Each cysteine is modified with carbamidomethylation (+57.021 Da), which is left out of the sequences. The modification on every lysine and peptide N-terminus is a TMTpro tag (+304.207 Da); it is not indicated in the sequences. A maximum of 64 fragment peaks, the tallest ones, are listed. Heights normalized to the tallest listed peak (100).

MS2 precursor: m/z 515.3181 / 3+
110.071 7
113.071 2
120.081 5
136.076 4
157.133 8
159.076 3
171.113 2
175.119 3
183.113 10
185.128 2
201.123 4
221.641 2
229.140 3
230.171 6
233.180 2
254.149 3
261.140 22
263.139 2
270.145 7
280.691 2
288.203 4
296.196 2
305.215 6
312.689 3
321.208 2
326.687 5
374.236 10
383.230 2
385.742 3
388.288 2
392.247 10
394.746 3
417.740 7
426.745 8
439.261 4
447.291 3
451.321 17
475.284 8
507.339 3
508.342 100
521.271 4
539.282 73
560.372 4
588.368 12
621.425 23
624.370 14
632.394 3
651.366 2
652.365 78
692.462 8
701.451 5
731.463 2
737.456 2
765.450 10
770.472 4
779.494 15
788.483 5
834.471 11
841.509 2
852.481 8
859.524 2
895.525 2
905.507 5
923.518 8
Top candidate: SM[Oxidation]LLSAIGK - almost certain
PTMs: oxidation on M2
Elemental formula: C56[13C]14H124N12[15N]4O19S
Monoisotopic mass: 1542.9300 Da
Intensity explained: 75%
Bond coverage: 8 of 8
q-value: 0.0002
Residues whose order the peaks leave open: none
Labelled peaks:
110.071 7 none
113.071 2 none
120.081 5 none
136.076 4 none
157.133 8 internal AI-CO
159.076 3 internal SA
171.113 2 internal IG
175.119 3 none
183.113 10 internal LS-H2O
185.128 2 internal AI
201.123 4 internal LS
221.641 2 none
229.140 3 none
230.171 6 none
233.180 2 none
254.149 3 none
261.140 22 none
263.139 2 none
270.145 7 none
280.691 2 none
288.203 4 none
296.196 2 none
305.215 6 tag ion
312.689 3 none
321.208 2 none
326.687 5 none
374.236 10 none
383.230 2 none
385.742 3 none
388.288 2 none
392.247 10 b1
394.746 3 none
417.740 7 none
426.745 8 none
439.261 4 none
447.291 3 none
451.321 17 y1
475.284 8 b2-CH4SO
507.339 3 none
508.342 100 y2
521.271 4 b2-H2O
539.282 73 b2
560.372 4 none
588.368 12 b3-CH4SO
621.425 23 y3
624.370 14 a3
632.394 3 none
651.366 2 none
652.365 78 b3
692.462 8 y4
701.451 5 b4-CH4SO
731.463 2 none
737.456 2 a4
765.450 10 b4
770.472 4 none
779.494 15 y5
788.483 5 b5-CH4SO
834.471 11 b5-H2O
841.509 2 none
852.481 8 b5
859.524 2 b6-CH4SO
895.525 2 a6
905.507 5 b6-H2O
923.518 8 b6

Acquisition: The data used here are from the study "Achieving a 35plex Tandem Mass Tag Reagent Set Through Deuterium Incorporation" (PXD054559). Sample origin: Homo sapiens. Sample conditions: material: cells. Protease used: trypsin. MS/MS fragmentation: HCD.